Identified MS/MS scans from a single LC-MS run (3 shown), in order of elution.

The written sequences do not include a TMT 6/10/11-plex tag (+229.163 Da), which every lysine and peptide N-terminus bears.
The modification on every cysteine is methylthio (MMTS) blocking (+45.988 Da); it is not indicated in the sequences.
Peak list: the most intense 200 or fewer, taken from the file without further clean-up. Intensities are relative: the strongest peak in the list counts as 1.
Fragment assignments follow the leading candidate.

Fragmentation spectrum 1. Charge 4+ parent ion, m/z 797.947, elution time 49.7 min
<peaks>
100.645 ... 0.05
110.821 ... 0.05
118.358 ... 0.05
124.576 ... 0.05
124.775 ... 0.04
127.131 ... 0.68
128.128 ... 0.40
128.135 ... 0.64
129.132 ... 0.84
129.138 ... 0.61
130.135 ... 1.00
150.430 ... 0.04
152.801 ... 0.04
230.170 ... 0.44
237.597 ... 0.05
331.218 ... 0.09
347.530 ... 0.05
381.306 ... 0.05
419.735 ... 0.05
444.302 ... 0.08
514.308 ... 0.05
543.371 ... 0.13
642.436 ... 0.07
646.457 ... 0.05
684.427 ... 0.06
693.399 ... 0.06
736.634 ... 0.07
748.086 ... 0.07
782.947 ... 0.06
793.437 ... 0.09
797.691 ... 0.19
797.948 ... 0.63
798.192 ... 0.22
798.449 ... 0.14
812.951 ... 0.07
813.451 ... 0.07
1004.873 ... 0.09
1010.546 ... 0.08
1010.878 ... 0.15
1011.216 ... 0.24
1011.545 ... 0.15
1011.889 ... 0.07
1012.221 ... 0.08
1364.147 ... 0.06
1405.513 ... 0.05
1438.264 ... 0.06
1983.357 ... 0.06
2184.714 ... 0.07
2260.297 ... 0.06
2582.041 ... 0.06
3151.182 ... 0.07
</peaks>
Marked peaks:
m/z 693.40: y4
m/z 331.22: b1 +T
m/z 444.30: b2 +L
m/z 543.37: b3 +V
m/z 642.44: b4 +V
m/z 812.95: b10++
m/z 793.44: parent-NH3++++
m/z 797.69: parent++++
m/z 230.17: intact tag
m/z 127.13: reporter
m/z 128.13: reporter
m/z 128.14: reporter
m/z 129.13: reporter
m/z 129.14: reporter
m/z 130.14: reporter
m/z 797.95: parent++++ isotope
m/z 798.19: parent++++ 2nd isotope
m/z 798.45: parent++++ 3rd isotope
m/z 813.45: b10++ isotope
Proposed peptide: TLVVHEKEDDLGKGGNDESTK with an M+1 precursor - 0.85; none of these - 0.15
Formula: C126[13C]16H235N31[15N]4O46
Calculated monoisotopic mass: 3186.7544 Da
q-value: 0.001
Source protein: Superoxide dismutase [Cu-Zn] (SOD1, P09212)
Taxon: Oryctolagus cuniculus
Order not shown by the fragments: H5-D10, L11-D17, E18-K21

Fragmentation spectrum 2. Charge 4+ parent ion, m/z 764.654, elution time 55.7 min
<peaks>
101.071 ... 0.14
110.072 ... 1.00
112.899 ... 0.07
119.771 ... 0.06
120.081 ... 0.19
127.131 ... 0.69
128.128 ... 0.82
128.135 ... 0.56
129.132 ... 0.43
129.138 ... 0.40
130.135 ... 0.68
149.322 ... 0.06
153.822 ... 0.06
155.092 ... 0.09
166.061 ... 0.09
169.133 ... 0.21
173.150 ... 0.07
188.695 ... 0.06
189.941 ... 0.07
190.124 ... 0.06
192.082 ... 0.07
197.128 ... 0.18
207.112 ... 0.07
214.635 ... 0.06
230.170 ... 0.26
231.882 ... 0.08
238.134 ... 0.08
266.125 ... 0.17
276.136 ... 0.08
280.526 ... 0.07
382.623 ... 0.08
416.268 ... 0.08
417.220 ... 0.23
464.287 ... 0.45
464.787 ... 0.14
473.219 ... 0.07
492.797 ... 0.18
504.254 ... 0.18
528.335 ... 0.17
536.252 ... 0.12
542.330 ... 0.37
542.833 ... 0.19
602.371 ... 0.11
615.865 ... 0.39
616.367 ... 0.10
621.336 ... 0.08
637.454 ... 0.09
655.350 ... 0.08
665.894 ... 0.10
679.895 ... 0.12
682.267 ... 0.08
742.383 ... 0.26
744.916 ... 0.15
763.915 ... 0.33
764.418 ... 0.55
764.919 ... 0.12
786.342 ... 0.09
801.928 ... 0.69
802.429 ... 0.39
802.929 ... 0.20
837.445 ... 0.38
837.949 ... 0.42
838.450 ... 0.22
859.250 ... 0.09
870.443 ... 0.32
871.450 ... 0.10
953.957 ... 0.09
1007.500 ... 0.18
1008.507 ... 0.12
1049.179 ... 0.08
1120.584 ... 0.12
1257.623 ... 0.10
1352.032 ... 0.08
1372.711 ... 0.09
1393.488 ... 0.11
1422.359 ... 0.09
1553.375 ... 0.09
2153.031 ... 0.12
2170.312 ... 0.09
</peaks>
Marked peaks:
m/z 417.22: y4
m/z 536.25: y9++
m/z 464.29: b4++
m/z 492.80: b5++ +G
m/z 542.33: b6++ +V
m/z 615.87: b7++ +F
m/z 679.90: b8++ +Q
m/z 801.93: b10++ +ED
m/z 837.45: b11++ +A
m/z 742.38: y7-CH4SO
m/z 870.44: y8-CH4SO
m/z 1007.50: y9-CH4SO
m/z 504.25: y9-CH4SO++
m/z 1120.58: y10-CH4SO
m/z 169.13: int. PV-CO
m/z 197.13: int. PV
m/z 266.13: int. HQ
m/z 276.14: int. FQ
m/z 101.07: immonium Q
m/z 110.07: immonium H
m/z 120.08: immonium F
m/z 230.17: intact tag
m/z 127.13: reporter
m/z 128.13: reporter
m/z 128.14: reporter
m/z 129.13: reporter
m/z 129.14: reporter
m/z 130.14: reporter
m/z 464.79: b4++ isotope
m/z 542.83: b6++ isotope
m/z 616.37: b7++ isotope
m/z 802.43: b10++ isotope
m/z 802.93: b10++ 2nd isotope
m/z 837.95: b11++ isotope
m/z 838.45: b11++ 2nd isotope
m/z 871.45: y8-CH4SO isotope
m/z 1008.51: y9-CH4SO isotope
Proposed peptide: QKPDGVFQEDAPVIHQEM(ox)IGGQR with an M+2 precursor - 0.85; QKPDGVFQEDAPVIH(ox)QEMIGGQR with an M+2 precursor - 0.05
Same sequence; the site is what is uncertain.
Formula: C127[13C]8H215N35[15N]2O41S
Calculated monoisotopic mass: 3052.5806 Da
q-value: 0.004
Order not shown by the fragments: Q1-D4, E9-D10, P12-I14, H15-I19, G20-R23

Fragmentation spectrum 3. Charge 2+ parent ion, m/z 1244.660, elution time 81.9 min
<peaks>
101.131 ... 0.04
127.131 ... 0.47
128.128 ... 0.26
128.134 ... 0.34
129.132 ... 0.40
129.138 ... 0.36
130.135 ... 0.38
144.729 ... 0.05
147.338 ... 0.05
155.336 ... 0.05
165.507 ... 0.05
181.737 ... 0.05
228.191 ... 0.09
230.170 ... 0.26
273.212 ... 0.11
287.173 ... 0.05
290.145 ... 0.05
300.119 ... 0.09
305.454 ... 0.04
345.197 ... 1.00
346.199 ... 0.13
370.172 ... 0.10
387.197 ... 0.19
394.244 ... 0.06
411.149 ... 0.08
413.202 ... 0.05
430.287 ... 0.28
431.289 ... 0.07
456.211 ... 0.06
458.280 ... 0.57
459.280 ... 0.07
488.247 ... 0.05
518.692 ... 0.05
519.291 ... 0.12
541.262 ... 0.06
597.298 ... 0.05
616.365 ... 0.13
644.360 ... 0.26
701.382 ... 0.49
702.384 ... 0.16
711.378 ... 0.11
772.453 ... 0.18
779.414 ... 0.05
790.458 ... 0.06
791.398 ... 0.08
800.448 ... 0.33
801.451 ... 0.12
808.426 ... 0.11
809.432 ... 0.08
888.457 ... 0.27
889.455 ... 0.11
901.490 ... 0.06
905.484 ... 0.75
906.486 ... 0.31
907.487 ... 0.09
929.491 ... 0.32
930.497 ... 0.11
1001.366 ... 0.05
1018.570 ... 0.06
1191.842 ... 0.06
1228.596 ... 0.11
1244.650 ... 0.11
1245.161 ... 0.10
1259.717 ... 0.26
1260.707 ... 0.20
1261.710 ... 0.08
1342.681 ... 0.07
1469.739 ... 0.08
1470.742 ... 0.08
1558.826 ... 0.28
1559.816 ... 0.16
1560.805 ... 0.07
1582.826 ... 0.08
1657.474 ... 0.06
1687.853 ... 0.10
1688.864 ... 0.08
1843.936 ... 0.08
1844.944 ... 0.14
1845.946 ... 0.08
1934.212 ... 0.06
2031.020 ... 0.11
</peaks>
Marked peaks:
m/z 290.15: y2 +RD
m/z 387.20: y3 +P
m/z 711.38: y6 +PNI
m/z 808.43: y7 +P
m/z 905.48: y8 +P
m/z 1018.57: y9 +I
m/z 1259.72: y11 +LQ
m/z 1558.83: y14 +PSD
m/z 1687.85: y15 +E
m/z 1843.94: y17 +GV
m/z 345.20: b1 +D
m/z 458.28: b2 +I
m/z 644.36: b3 +W
m/z 701.38: b4 +G
m/z 800.45: b5 +V
m/z 929.49: b6 +E
m/z 1228.60: b9 +PSD
m/z 1469.74: b11 +LQ
m/z 1582.83: b12 +I
m/z 370.17: y3-NH3
m/z 597.30: y5-NH3
m/z 791.40: y7-NH3
m/z 888.46: y8-NH3
m/z 430.29: a2
m/z 616.37: a3
m/z 772.45: a5
m/z 300.12: int. PSD
m/z 413.20: int. VEPS
m/z 519.29: int. PPPNI
m/z 541.26: int. PSDLQ
m/z 230.17: intact tag
m/z 127.13: reporter
m/z 128.13: reporter
m/z 128.13: reporter
m/z 129.13: reporter
m/z 129.14: reporter
m/z 130.14: reporter
m/z 346.20: b1 isotope
m/z 431.29: a2 isotope
m/z 459.28: b2 isotope
m/z 702.38: b4 isotope
m/z 801.45: b5 isotope
m/z 809.43: y7 isotope
m/z 889.46: y8-NH3 isotope
m/z 906.49: y8 isotope
m/z 907.49: y8 2nd isotope
m/z 930.50: b6 isotope
m/z 1470.74: b11 isotope
m/z 1688.86: y15 isotope
m/z 1844.94: y17 isotope
m/z 1845.95: y17 2nd isotope
Proposed peptide: DIWGVEPSDLQIPPPNIPRD with an M+1 precursor - 0.99
Formula: C110[13C]4H176N27[15N]O34
Calculated monoisotopic mass: 2486.3008 Da
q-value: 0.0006
Source protein: Alpha-1,4 glucan phosphorylase (PYGB, G1SIB9)
Taxon: Oryctolagus cuniculus
Order not shown by the fragments: P7-D9, L10-Q11, P15-I17, R19-D20

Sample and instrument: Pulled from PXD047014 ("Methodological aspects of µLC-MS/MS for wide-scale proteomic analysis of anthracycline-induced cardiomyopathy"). The sample analysed here came from Oryctolagus cuniculus. Recorded for this sample: strain: New Zealand White; material: left ventricular myocardium; tmt channels: daunorubicin-treated and saline control, 3 animals each. The protease here was trypsin. The peptide ions were fragmented by HCD; the mass spectrometer was Q Exactive.